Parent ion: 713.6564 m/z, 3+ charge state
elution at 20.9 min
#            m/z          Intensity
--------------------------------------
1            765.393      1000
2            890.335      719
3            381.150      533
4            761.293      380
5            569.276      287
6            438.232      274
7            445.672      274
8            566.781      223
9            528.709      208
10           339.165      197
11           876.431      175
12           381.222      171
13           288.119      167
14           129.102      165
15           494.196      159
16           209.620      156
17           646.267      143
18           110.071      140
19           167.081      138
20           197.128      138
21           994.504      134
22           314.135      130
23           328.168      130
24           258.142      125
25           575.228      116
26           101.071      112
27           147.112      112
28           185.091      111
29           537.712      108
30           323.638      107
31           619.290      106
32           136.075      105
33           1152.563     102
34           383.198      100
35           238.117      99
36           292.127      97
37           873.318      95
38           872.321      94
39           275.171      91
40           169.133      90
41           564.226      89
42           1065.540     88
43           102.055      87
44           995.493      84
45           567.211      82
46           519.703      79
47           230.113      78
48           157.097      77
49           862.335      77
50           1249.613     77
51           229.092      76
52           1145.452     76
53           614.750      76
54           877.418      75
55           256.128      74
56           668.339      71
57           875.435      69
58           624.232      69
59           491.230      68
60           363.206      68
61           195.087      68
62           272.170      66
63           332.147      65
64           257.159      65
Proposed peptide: HGHNEADEPSATQPVMYQK (prob. 99%)
PTMs: none
Elemental formula: C90H135N27O32S
Calculated mass: 2137.9487 Da
Explained intensity: 85%
Cleavages seen: 15 of 18
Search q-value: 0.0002
Precursor neutral mass: 2137.947 Da
Residues whose order the peaks leave open: H1-G2, N4-E5, T12-Q13
Ion assignments: 765.39 -> y6, 890.34 -> b8, 381.15 -> b7^2+, 761.29 -> b7, 569.28 -> y4, 438.23 -> y3, 445.67 -> b8^2+, 528.71 -> b10-H2O^2+, 876.43 -> y7-NH3, 288.12 -> b5^2+, 129.10 -> y1-H2O, 494.20 -> b9^2+, 646.27 -> b6, 110.07 -> imm H, 167.08 -> internal-PS-H2O, 197.13 -> internal-PV, 994.50 -> y8, 314.14 -> b3-H2O, 328.17 -> internal-PVM, 258.14 -> y2-NH3, 575.23 -> b5, 101.07 -> imm Q, 147.11 -> y1, 185.09 -> internal-PS, 537.71 -> b10^2+, 323.64 -> b6^2+, 619.29 -> internal-PVMYQ, 136.08 -> imm Y, 1152.56 -> y10, 383.20 -> y6^2+, 238.12 -> internal-PSA-H2O, 292.13 -> internal-YQ, 873.32 -> b8-NH3, 872.32 -> b8-H2O, 275.17 -> y2, 169.13 -> internal-PV-CO, 564.23 -> b11-H2O^2+, 1065.54 -> y9, 102.06 -> imm E, 230.11 -> internal-TQ, 157.10 -> internal-PS-CO, 862.34 -> a8, 1249.61 -> y11, 1145.45 -> b11, 614.75 -> b12-H2O^2+, 256.13 -> internal-PSA, 668.34 -> y5, 491.23 -> internal-PVMY, 195.09 -> b2, 332.15 -> b3, 257.16 -> y2-H2O

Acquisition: Cleaved with trypsin. MS used: Q Exactive HF.